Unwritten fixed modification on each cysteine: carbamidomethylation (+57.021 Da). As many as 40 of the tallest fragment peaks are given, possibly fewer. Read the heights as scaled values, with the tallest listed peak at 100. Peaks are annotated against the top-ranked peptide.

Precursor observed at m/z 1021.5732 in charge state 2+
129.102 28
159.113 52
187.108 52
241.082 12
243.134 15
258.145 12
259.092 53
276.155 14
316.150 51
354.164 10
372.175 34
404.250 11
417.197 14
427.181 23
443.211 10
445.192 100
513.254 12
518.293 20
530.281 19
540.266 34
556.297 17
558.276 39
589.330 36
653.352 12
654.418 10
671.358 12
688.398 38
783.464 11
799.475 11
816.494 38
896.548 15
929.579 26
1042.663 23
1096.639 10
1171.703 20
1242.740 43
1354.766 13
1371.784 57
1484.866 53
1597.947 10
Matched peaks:
y2+	276.155
y3+	404.250
y4+	518.293
y5+	589.330
y6+	688.398
y7+	816.494
y8+	929.579
y9+	1042.663
y10+	1171.703
y11+	1242.740
y12+	1371.784
y13+	1484.866
y14+	1597.947
y14++	799.475
b2+	187.108
b3+	316.150
b4+	445.192
b5+	558.276
b6+	671.358
y1-H2O+	129.102
y2-H2O+	258.145
b4-H2O+	427.181
b5-H2O+	540.266
b6-H2O+	653.352
a2+	159.113
a4+	417.197
a5+	530.281
int. EE-H2O	241.082
int. EL	243.134
int. EE	259.092
int. EEL-H2O	354.164
int. EEL	372.175
int. LEAE	443.211
Candidate peptides:
  SVEELLEAELLKVANKEK [99%]
Elemental formula: C90H156N22O31
Precursor error: +0.6 ppm
Share of listed intensity explained: 92%
Protein: Kinectin (KTN1, Q86UP2)
Position in protein: 812-829

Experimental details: The sample is from Homo sapiens. The sample: clinical group: histologically normal; time: fetal; material: ovary; extract: basic reversed-phase peptide fractionation; method: basic reversed-phase fractionation, LTQ Orbitrap Elite; fraction: 20. The digesting enzyme was trypsin. The data were collected using HCD fragmentation.